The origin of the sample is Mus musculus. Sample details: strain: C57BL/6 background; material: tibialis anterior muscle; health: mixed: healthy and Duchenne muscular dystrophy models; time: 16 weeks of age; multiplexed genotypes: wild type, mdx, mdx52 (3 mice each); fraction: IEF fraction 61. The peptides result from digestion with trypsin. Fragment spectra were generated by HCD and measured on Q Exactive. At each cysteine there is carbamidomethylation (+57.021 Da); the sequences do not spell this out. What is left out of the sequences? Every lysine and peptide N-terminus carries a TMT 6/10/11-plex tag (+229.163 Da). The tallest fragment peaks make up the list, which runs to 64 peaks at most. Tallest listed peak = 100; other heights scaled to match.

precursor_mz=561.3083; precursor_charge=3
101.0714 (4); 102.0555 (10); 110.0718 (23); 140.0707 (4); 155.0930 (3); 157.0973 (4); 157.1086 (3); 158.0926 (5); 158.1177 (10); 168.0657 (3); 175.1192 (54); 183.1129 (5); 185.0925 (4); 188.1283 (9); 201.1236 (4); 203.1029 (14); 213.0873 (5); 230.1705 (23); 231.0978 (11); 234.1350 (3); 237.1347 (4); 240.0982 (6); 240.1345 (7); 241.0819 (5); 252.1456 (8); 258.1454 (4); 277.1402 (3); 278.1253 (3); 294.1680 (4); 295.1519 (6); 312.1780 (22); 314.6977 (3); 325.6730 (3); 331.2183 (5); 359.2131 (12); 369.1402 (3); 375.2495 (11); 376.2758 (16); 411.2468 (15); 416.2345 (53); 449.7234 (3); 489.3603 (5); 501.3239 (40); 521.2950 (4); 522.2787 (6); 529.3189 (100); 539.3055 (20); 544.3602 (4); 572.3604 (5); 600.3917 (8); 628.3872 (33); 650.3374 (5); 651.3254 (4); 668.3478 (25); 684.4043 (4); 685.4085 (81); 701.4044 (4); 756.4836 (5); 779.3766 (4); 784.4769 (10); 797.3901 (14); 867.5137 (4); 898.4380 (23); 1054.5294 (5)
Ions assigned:
m/z 175.1192: y(1) +R
m/z 312.1780: y(2) +H
m/z 411.2468: y(3) +V
m/z 539.3055: y(4) +Q
m/z 668.3478: y(5) +E
m/z 797.3901: y(6) +E
m/z 898.4380: y(7) +T
m/z 449.7234: y(7)++
m/z 1054.5294: y(9) +GV
m/z 359.2131: b(1) +E
m/z 416.2345: b(2) +G
m/z 529.3189: b(3) +I
m/z 628.3872: b(4) +V
m/z 685.4085: b(5) +G
m/z 784.4769: b(6) +V
m/z 157.1086: y(1)-H2O
m/z 158.0926: y(1)-NH3
m/z 294.1680: y(2)-H2O
m/z 295.1519: y(2)-NH3
m/z 521.2950: y(4)-H2O
m/z 522.2787: y(4)-NH3
m/z 650.3374: y(5)-H2O
m/z 651.3254: y(5)-NH3
m/z 325.6730: y(5)-H2O++
m/z 779.3766: y(6)-H2O
m/z 867.5137: b(7)-H2O
m/z 331.2183: a(1)
m/z 501.3239: a(3)
m/z 600.3917: a(4)
m/z 756.4836: a(6)
m/z 157.0973: int. VG
m/z 183.1129: int. VT-H2O
m/z 201.1236: int. VT
m/z 203.1029: int. TE-CO
m/z 213.0873: int. TE-H2O
m/z 231.0978: int. TE
m/z 237.1347: int. VH
m/z 240.1345: int. GVT-H2O
m/z 258.1454: int. GVT
m/z 101.0714: imm Q
m/z 102.0555: imm E
m/z 110.0718: imm H
m/z 230.1705: intact tag
Sequences that fit:
  EGIVGVTEEQVHR (99%)
Modified residues: only the fixed ones | Monoisotopic mass: 1680.8998 Da | Precursor error: +1.9 ppm | Matched intensity: 86% | Bond coverage: 12 of 12 | Precursor neutral mass: 1680.903 Da | Order not fixed by the main ion series: none